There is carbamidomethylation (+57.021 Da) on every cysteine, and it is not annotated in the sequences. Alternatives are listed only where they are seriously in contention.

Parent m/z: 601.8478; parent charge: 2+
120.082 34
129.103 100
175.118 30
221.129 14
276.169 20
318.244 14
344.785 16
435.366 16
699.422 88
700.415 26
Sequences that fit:
#1 LDFKPVVQTR | strong, 90%
Formula: C55H91N15O15 | Mass error: -0.7 ppm | Neutral mass: 1201.681 Da
Marked peaks: 175.118 -> y1 | 276.169 -> y2 | 699.422 -> y6 | 700.415 -> b6 | 120.082 -> imm. F

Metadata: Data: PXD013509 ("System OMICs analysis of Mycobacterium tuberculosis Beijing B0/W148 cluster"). This sample is of Mycobacterium tuberculosis origin. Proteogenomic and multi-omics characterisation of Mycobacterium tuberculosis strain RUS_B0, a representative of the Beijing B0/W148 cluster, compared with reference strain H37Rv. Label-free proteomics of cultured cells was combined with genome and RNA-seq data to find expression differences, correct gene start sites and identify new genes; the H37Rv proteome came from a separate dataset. Sample details: material: cells; medium: Middlebrook 7H9 with OADC; extract: whole-cell lysate, in-gel trypsin digest. The enzyme used for digestion was trypsin. The instrument used was Q Exactive.